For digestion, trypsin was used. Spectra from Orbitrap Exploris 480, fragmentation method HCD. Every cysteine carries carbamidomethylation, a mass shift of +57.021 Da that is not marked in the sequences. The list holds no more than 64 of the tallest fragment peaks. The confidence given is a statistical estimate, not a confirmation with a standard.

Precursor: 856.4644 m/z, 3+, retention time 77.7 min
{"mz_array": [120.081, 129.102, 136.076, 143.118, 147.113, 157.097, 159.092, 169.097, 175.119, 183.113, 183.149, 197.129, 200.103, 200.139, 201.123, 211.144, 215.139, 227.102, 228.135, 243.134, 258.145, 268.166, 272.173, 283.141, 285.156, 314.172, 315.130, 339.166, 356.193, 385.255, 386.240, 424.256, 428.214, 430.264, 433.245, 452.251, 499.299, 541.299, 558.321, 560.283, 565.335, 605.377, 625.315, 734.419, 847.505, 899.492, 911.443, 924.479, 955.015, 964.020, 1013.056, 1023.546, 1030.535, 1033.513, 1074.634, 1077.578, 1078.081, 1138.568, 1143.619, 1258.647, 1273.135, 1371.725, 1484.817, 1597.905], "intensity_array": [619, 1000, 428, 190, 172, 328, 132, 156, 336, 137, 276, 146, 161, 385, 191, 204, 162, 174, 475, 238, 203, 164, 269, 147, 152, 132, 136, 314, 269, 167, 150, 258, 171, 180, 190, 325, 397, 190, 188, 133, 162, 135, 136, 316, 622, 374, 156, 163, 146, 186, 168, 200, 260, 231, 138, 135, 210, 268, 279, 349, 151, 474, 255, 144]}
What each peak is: {"129.102": "a2", "157.097": "b2", "175.119": "y1", "258.145": "int(SGL)", "272.173": "y2", "283.141": "b4-H2O", "314.172": "int(AEL)", "385.255": "y3", "428.214": "int(EVQA)", "899.492": "y7", "955.015": "y16-NH3 2+", "1013.056": "y17 2+", "1030.535": "y8", "1077.578": "y18 2+", "1078.081": "y18 2+ iso1", "1143.619": "y9", "1258.647": "y10", "1371.725": "y11", "1484.817": "y12", "1597.905": "y13"}
Sequence: GVSGLEVQAELILDLMEEQKLPR
Posterior probability: 99%
Mods: none; Chemical formula: C112H191N29O37S; Backbone bonds with an ion: 13 of 22; Neutral mass: 2566.371 Da; Specificity: one end was not made by the enzyme; Order not fixed by the main ion series: G1-V2, S3-L5, V7-E10, E17-K20